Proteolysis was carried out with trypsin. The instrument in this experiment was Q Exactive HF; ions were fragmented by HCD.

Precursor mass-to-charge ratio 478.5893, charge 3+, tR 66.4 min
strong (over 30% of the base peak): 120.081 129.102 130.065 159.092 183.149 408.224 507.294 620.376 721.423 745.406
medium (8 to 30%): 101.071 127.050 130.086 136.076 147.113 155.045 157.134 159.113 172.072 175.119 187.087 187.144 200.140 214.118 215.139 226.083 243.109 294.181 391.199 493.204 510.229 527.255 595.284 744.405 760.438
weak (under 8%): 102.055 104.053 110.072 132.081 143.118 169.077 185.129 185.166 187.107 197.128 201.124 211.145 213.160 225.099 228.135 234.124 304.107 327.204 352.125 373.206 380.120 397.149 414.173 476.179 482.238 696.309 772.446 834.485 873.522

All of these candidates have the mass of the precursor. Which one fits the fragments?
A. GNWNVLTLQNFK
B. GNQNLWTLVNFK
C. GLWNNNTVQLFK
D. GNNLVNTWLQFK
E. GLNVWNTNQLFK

Option: B; peptide: GNQNLWTLVNFK.

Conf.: 99%
Peak identities:
mz,ion
101.071,Imm-Q
120.081,Imm-F
129.102,y1-H2O
130.086,y1-NH3
147.113,y1
155.045,b2-NH3
159.092,Imm-W
172.072,b2
185.166,int. LV-CO
187.144,int. TL-CO
197.128,int. TL-H2O
200.140,int. NL-CO
213.160,int. LV
214.118,int. VN
215.139,int. TL
228.135,int. NL
243.109,int. NQ
294.181,y2
327.204,int. LVN
391.199,y3-NH3
397.149,b4-NH3
408.224,y3
414.173,b4
507.294,y4
510.229,b5-NH3
527.255,b5
620.376,y5
696.309,b6-NH3
721.423,y6